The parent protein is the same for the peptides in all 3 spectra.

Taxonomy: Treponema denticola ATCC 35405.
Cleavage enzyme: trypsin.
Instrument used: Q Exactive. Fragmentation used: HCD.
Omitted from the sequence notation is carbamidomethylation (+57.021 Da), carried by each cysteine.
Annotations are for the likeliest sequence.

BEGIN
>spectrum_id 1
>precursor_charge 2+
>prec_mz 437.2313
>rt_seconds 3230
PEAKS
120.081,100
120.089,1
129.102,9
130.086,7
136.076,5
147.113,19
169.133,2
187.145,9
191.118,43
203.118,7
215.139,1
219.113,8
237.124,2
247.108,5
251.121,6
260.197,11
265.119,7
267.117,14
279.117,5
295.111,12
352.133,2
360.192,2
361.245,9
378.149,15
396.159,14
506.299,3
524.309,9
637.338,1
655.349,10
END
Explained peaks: 120.081 F immonium | 191.118 a2 | 147.113 y1 | 378.149 internal MYT-H2O | 396.159 internal MYT | 267.117 internal MY-CO | 295.111 internal MY | 260.197 y2 | 655.349 y5 | 524.309 y4 | 361.245 y3 | 129.102 y1-H2O | 187.145 internal TI-CO | 219.113 b2 | 130.086 y1-NH3 | 265.119 internal YT | 251.121 internal FM-CO | 279.117 internal FM | 247.108 internal YT-H2O | 136.076 Y immonium | 506.299 y4-H2O | 237.124 internal YT-CO | 215.139 internal TI | 637.338 y5-H2O
Proposed peptide: AFMYTIK, probability 99%

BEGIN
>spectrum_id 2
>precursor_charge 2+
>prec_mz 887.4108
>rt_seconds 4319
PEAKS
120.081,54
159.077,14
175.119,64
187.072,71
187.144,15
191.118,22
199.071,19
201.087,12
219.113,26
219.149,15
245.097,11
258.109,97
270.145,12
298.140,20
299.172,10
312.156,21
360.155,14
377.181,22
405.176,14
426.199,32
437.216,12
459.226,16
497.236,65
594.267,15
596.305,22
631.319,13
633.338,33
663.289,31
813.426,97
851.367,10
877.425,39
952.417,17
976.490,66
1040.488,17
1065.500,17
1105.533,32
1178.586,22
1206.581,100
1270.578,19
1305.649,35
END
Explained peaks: 1206.581 y10-CH4SO | 258.109 b3 | 813.426 y7-CH4SO | 187.072 b2 | 976.490 y8-CH4SO | 175.119 y1 | 120.081 F immonium | 877.425 y7 | 1305.649 y11-CH4SO | 633.338 y5 | 1105.533 y9-CH4SO | 377.181 a4 | 1270.578 y10 | 1040.488 y8 | 459.226 internal PVFD | 159.077 a2 | 405.176 b4 | 437.216 y3
Proposed peptide: GEAFVTEYPM[Oxidation]PVFDR, probability 99%

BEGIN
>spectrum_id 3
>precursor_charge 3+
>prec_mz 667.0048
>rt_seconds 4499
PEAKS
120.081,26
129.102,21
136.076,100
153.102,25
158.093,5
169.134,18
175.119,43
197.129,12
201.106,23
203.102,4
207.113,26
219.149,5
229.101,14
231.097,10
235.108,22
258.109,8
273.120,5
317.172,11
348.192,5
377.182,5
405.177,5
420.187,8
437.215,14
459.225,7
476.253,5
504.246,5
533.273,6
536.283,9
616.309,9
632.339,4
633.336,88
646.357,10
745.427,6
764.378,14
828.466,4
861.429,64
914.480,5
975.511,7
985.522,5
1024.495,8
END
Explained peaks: 136.076 Y immonium | 633.336 y5 | 861.429 y7 | 175.119 y1 | 120.081 F immonium | 201.106 internal PM-CO | 169.134 internal PV-CO | 229.101 internal PM | 437.215 y3 | 764.378 y6 | 197.129 internal PV | 317.172 y5++ | 646.357 b6 | 231.097 internal TE | 536.283 y4 | 616.309 y5-NH3 | 420.187 y3-NH3 | 258.109 internal GEA | 1024.495 y8 | 459.225 internal PVFD | 975.511 b9 | 745.427 b7 | 405.177 internal GEAF | 158.093 y1-NH3 | 348.192 internal FVT | 273.120 y2-NH3 | 828.466 b8-H2O | 203.102 internal TE-CO
Proposed peptide: IKGEAFVTEYPMPVFDR, probability 98%

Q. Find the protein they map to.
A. Glycine reductase complex selenoprotein GrdB2 (grdB-2, Q73KU8).

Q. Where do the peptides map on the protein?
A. AFMYTIK (128-134), IKGEAFVTEYPMPVFDR (197-213), GEAFVTEYPMPVFDR (199-213).

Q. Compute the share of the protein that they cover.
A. 24 of 431 amino acid residues (6%).